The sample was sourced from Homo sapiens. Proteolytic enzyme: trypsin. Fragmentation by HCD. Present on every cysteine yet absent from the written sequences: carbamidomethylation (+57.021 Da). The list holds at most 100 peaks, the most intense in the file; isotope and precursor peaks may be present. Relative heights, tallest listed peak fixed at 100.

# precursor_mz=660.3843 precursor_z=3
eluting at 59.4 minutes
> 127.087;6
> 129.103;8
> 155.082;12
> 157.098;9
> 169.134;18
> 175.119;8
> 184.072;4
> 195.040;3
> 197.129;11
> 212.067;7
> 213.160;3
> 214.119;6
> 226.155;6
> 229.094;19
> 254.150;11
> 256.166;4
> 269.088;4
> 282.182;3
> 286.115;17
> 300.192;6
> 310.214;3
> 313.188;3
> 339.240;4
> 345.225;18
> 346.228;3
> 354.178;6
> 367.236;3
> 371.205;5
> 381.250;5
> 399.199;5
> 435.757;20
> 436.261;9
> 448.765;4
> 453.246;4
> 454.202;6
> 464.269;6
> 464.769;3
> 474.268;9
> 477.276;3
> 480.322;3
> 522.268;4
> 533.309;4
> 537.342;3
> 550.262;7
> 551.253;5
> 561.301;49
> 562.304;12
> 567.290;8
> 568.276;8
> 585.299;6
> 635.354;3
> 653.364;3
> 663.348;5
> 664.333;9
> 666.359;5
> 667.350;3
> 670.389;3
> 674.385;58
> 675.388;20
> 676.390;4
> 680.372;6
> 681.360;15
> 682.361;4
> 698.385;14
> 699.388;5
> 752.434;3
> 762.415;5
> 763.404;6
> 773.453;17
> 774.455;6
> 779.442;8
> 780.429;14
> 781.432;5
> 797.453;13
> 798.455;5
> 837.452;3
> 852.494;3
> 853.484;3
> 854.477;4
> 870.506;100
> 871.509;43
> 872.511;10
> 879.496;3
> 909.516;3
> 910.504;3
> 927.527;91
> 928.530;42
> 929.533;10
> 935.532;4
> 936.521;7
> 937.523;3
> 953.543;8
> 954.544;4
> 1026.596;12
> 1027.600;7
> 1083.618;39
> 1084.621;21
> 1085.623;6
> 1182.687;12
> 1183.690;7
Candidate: NNGISVLVVGVGPVLSEGLR, 0.99
Mods: none
Monoisotopic mass: 1978.1211 Da
Error: +5.0 ppm
Residues whose order the peaks leave open: S5-V6, G18-L19
Annotation: internal GP-CO = 127.087, internal VG-CO = 129.103, internal GP = 155.082, internal VG = 157.098, internal PV-CO = 169.134, y1 = 175.119, internal PV = 197.129, b2-NH3 = 212.067, internal VL = 213.160, internal GVG = 214.119, b2 = 229.094, internal VGP = 254.150, internal VVG = 256.166, b3-NH3 = 269.088, internal ISV-H2O = 282.182, b3 = 286.115, internal ISV = 300.192, internal PVL = 310.214, internal VGVG = 313.188, y3 = 345.225, y3 M+1 = 346.228, internal GPVL = 367.236, a4 = 371.205, b4 = 399.199, y8++ = 435.757, y8++ M+1 = 436.261, y9++ = 464.269, y9++ M+1 = 464.769, y4 = 474.268, y11-H2O++ = 533.309, y5 = 561.301, y5 M+1 = 562.304, b6-H2O = 567.290, b6-NH3 = 568.276, b6 = 585.299, a7 = 670.389, y6 = 674.385, y6 M+1 = 675.388, y6 M+2 = 676.390, b7-H2O = 680.372, b7-NH3 = 681.360, b7-NH3 M+1 = 682.361, b7 = 698.385, b7 M+1 = 699.388, y7 = 773.453, y7 M+1 = 774.455, b8-H2O = 779.442, b8-NH3 = 780.429, b8-NH3 M+1 = 781.432, b8 = 797.453, b8 M+1 = 798.455, y8-H2O = 852.494, y8-NH3 = 853.484, y8 = 870.506, y8 M+1 = 871.509, y8 M+2 = 872.511, b9-NH3 = 879.496, y9-H2O = 909.516, y9-NH3 = 910.504, y9 = 927.527, y9 M+1 = 928.530, y9 M+2 = 929.533, b10-H2O = 935.532, b10-NH3 = 936.521, b10-NH3 M+1 = 937.523, b10 = 953.543, b10 M+1 = 954.544, y10 = 1026.596, y10 M+1 = 1027.600, y11 = 1083.618, y11 M+1 = 1084.621, y11 M+2 = 1085.623, y12 = 1182.687, y12 M+1 = 1183.690